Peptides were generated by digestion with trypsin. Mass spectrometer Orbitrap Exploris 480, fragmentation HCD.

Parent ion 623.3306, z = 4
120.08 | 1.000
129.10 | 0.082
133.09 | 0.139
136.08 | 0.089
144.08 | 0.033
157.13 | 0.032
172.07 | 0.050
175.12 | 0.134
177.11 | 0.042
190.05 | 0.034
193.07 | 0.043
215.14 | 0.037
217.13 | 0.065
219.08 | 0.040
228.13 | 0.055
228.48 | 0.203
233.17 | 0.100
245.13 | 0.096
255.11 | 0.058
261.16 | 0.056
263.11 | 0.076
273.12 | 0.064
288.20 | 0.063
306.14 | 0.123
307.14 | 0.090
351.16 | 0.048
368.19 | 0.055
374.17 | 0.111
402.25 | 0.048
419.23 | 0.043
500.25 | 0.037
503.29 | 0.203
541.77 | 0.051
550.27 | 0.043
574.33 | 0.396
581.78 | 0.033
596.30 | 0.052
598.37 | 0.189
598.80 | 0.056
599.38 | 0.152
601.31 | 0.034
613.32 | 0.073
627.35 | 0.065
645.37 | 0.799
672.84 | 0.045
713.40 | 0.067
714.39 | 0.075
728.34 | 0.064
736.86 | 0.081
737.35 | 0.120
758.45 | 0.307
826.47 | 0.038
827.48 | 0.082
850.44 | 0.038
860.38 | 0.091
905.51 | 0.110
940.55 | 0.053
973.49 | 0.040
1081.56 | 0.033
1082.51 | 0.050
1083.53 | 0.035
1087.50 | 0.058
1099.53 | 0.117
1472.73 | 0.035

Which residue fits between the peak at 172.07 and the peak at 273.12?
Gap 101.05: threonine (T), residue mass 101.05.

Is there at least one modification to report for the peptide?
No reportable modification.

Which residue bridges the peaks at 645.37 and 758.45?
gap=113.08; residue=leucine or isoleucine (L/I); residue mass=113.08

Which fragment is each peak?
y1 +R = 175.12, y2 +I = 288.20, y3 +N = 402.25, y4 +T = 503.29, y5 +A = 574.33, y6 +A = 645.37, y7 +I = 758.45, y8 +F = 905.51, b2 +NG = 172.07, b3 +T = 273.12, b5 +LN = 500.25, b10 = 1099.53, b10^2+ = 550.27, b11^2+ +P = 598.80, b13^2+ +FE = 736.86, y6-H2O = 627.35, b3-H2O = 255.11, b4-H2O = 368.19, b6-NH3 = 596.30, b10-NH3 = 1082.51, b13-NH3^2+ = 728.34, a2 = 144.08, a3 = 245.13, internal TL = 215.14, internal LN = 228.13, internal LF-CO = 233.17, internal LF = 261.16, internal PFE = 374.17, immonium F = 120.08

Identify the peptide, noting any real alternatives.
NGTLNIKQDDPFELFIAATNIR (99%)

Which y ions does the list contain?
y1, y2, y3, y4, y5, y6, y7 and y8.

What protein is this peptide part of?
RNA cytidine acetyltransferase (NAT10, Q9H0A0), residues 82 to 103.